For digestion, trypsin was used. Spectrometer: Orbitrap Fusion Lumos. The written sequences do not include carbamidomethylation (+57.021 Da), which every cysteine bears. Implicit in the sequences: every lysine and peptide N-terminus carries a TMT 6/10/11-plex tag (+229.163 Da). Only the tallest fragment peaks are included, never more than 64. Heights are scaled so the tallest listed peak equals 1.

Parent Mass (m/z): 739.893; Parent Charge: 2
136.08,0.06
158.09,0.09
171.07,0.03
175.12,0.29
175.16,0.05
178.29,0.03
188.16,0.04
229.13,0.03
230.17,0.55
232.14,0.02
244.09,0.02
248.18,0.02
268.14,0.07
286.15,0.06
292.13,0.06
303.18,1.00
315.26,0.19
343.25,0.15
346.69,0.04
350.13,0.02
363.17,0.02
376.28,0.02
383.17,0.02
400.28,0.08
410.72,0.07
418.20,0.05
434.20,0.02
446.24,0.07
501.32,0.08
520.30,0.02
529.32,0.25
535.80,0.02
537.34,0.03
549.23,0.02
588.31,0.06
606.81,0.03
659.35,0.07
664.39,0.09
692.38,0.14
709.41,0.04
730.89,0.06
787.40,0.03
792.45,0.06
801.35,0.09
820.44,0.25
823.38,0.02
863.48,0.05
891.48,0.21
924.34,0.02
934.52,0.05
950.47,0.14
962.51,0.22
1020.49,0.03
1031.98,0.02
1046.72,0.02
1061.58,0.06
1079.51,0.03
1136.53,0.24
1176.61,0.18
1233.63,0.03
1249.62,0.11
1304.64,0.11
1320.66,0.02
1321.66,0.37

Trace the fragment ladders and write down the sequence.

Since the precursor at m/z 739.893 has charge 2+, its neutral mass is 1477.771 Da.

y series, read from the C-terminus, beginning at water plus a proton (19.018):
y1 175.12: +156.10 = R
y ion 303.18: +128.06 = a gap that fits Q, or A + G (order open)
y ion 418.20: +115.02 = D
y ion 588.31: +170.11 = a gap that fits A + V, or G + L/I (order open)
y ion 659.35: +71.04 = A
y ion 787.40: +128.05 = Q
y ion 950.47: +163.07 = Y
y ion 1079.51: +129.04 = E
y ion 1136.53: +57.02 = G
The gap from the last y ion to the whole peptide (MH+) is 342.25, which corresponds to L/I with the terminal +229.16

The b ladder begins at 1.007 (a proton) and is read from the N-terminus:
b1 343.25: +342.24 = L/I with the terminal +229.16
b2 400.28: +57.03 = G
b3 529.32: +129.04 = E
b4 692.38: +163.06 = Y
b5 820.44: +128.06 = Q
b6 891.48: +71.04 = A
b7 962.51: +71.03 = A
b8 1061.58: +99.07 = V
b9 1176.61: +115.03 = D
b10 1233.63: +57.02 = G
Remaining mass between the last b ion and MH+ - H2O: 227.14 = a gap that fits A + R, or L/I + N, or Q + V (order open)

Between the cleavages of b 1233.63 and y 175.12, by the precursor mass: 71.04 = A

The matching sequence is LGEYQAAVDGAR, which has a calculated mass of 1477.773 Da. Telling L from I takes more than these masses.

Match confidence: 99%
Annotated peaks:
136.08: imm. Y
158.09: y1-NH3
175.12: y1
229.13: y2-NH3
230.17: whole tag
244.09: DGA internal
286.15: y3-NH3
292.13: YQ internal
303.18: y3
315.26: a1
343.25: b1
350.13: GEY internal
363.17: YQA internal
400.28: b2
418.20: y4
434.20: YQAA internal
501.32: a3
529.32: b3
588.31: y6
659.35: y7
664.39: a4
692.38: b4
730.89: precursor-H2O^2+
787.40: y8
792.45: a5
820.44: b5
863.48: a6
891.48: b6
934.52: a7
950.47: y9
962.51: b7
1061.58: b8
1079.51: y10
1136.53: y11
1176.61: b9
1233.63: b10